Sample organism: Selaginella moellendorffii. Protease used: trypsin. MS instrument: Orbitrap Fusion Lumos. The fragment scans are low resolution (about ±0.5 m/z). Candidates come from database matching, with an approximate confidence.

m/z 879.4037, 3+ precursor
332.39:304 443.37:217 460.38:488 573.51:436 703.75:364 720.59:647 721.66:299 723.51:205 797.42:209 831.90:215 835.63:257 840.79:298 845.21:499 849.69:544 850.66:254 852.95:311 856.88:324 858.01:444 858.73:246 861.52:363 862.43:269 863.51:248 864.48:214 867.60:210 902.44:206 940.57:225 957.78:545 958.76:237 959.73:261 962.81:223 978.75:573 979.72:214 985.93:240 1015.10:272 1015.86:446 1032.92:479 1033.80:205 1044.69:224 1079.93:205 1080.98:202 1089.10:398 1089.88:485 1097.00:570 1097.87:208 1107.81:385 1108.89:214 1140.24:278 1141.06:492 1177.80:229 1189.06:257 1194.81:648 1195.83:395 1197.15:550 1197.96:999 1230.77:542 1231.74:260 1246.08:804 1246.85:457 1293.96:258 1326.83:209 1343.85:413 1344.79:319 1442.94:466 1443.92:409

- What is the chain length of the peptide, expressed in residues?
  It contains 22 residues.

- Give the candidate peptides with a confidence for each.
  GWNSYDSFSWIVSEEEFLQNAK
P(correct): 99%

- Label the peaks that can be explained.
  1194.81: y10 | 720.59: y6 | 978.75: y8 | 1097.00: y18 2+ | 1197.15: y20 2+ | 957.78: y16 2+ | 849.69: y7 | 1230.77: b10 | 460.38: y4 | 1032.92: b17 2+ | 1442.94: b12 | 573.51: y5 | 1343.85: b11 | 1443.92: b12 13C | 1089.10: b18 2+ | 1195.83: y10 13C | 1107.81: y9 | 1344.79: b11 13C | 332.39: y3 | 721.66: y6 13C | 840.79: y14 2+ | 1140.24: y19 2+ | 1015.10: y17 2+ | 1231.74: b10 13C | 1293.96: y11 | 850.66: y7 13C | 1177.80: y10-NH3 | 940.57: b8-NH3 | 1044.69: b9 | 443.37: y4-NH3 | 831.90: y14-H2O 2+ | 979.72: y8 13C | 1108.89: y9 13C | 723.51: b6

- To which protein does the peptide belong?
  Alpha-galactosidase (SELMODRAFT_169461, D8R8Y2), residues 101 to 122; it is shared, with other genes numbering 1.

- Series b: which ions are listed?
  b6, b9, b10, b11, b12, b17 and b18.

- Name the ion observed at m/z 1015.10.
  At m/z 1015.10: y17 2+, corresponding to the last 17 residues (DSFSWIVSEEEFLQNAK), charge 2+.

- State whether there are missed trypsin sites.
  No.